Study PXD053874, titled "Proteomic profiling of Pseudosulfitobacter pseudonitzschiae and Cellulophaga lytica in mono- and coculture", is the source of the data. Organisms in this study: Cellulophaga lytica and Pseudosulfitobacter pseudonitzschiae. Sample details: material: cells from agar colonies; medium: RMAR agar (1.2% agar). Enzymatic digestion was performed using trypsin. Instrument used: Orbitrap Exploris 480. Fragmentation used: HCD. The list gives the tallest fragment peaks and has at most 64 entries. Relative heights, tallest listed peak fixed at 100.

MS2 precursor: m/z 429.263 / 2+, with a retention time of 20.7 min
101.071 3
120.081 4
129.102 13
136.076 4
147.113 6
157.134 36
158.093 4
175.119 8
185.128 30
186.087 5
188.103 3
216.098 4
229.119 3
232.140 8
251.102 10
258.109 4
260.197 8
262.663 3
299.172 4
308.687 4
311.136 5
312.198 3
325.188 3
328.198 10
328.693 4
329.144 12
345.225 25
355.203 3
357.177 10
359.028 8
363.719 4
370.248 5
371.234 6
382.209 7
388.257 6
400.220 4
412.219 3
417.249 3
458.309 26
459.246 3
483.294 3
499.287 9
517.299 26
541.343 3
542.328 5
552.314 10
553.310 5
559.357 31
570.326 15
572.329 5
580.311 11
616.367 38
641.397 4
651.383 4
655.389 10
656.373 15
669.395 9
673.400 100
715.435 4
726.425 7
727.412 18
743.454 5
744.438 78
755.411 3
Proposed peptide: IANTILGR
Conf.: very strong
Molecular formula: C37H68N12O11
Share of listed intensity explained: 61%
Bonds covered: 7 of 7
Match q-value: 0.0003
Species: Cellulophaga lytica
Observed mass: 856.511 Da
Stretches of unproven order: none
Peak labels:
mz,ion
157.134,a2
158.093,y1-17
175.119,y1
185.128,b2
186.087,int(AN)
188.103,int(NT-28)
216.098,int(NT)
232.140,y2
299.172,b3
328.198,y3-17
328.693,y6-17^2
345.225,y3
363.719,y7-18^2
382.209,b4-18
400.220,b4
458.309,y4
541.343,y5-18
542.328,y5-17
559.357,y5
655.389,y6-18
656.373,y6-17
673.400,y6
726.425,y7-18
727.412,y7-17
744.438,y7
Likely interfering peptide: KLPSGSVVEQLK, charge 3, m/z 428.92; its peaks: y1 147.113, y2 260.197, y3 388.257, b5 483.294, y4 517.299, b6 570.326, y5 616.367, b7 669.395, y6 715.435